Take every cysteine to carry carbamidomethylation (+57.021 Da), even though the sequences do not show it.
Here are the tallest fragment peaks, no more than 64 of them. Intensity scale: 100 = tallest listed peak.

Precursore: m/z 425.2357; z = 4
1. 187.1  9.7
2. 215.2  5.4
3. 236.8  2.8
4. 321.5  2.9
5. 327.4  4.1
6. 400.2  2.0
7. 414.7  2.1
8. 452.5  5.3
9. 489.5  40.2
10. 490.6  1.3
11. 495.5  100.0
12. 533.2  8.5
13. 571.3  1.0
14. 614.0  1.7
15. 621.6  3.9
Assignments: {"a2": 187.1, "b2": 215.2, "y4(2+)": 236.8, "y8(3+)": 327.4, "y10(3+)": 414.7, "y11(3+)": 452.5, "y12(3+)": 495.5, "y13(3+)": 533.2, "y10(2+)": 621.6}
Matches:
1. TLEIFDEKLHPLSR, probability 90%
Chemical formula: C77H124N20O23
Mass error: -0.7 ppm
Share of listed intensity explained: 74%
Cleavages seen: 6 of 13
Residues the ladder does not order: F5-D6, E7-H10, P11-R14

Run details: Organism: Magallana gigas. Digestion of the proteins employed trypsin. Fragment m/z values are accurate only to about 0.5.